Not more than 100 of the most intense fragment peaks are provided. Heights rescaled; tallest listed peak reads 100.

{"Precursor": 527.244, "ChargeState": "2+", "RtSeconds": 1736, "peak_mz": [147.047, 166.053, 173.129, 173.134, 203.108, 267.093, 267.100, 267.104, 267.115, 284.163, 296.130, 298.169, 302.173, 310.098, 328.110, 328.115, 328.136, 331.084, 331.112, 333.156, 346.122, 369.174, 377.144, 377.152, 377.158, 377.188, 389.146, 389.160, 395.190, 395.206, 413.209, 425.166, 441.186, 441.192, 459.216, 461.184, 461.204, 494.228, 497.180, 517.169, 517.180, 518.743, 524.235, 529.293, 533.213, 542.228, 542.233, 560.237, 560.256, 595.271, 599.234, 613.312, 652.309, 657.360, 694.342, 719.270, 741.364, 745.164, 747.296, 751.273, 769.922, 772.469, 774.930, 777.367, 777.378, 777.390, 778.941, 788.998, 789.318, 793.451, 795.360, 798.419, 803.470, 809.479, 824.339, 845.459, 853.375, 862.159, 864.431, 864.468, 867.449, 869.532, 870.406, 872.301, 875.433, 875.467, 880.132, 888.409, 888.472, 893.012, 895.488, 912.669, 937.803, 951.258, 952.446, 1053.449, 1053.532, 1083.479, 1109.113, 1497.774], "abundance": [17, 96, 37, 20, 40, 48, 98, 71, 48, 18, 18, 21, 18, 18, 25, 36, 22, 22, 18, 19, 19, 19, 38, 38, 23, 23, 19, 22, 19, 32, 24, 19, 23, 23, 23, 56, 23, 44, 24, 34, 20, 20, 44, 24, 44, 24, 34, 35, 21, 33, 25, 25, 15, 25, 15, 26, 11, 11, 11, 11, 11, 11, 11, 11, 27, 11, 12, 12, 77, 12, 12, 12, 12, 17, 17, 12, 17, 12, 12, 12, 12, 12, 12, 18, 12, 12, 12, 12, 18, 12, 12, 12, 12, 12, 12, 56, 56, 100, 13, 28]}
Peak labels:
y1 +M[Oxidation]	166.053
y2 +T	267.100
y4 +VQ	494.228
y5 +T	595.271
b3 +EES	346.122
b5 +IT	560.256
y3-H2O	377.152
y7-H2O	777.378
b3-H2O	328.115
b4-H2O	441.192
Possible identities:
* EESITVQTM[Oxidation] [99%]
PTMs: oxidation on M9 | Cleavages seen: 5 of 8 | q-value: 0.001 | Protein's organism: Homo sapiens | Residues whose order the peaks leave open: E1-S3, V6-Q7

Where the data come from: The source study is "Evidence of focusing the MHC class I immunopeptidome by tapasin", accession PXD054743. Sample source (organism): Homo sapiens. Sample conditions: strain: LCL 721.220; material: B-lymphoblast cell line; genotype: HLA-B*44:05 with tapasin; extract: MHC class I immunoaffinity purified peptides, acid eluted; fraction: 2. The experiment did not involve protease digestion of the sample. Recorded on TripleTOF 5600.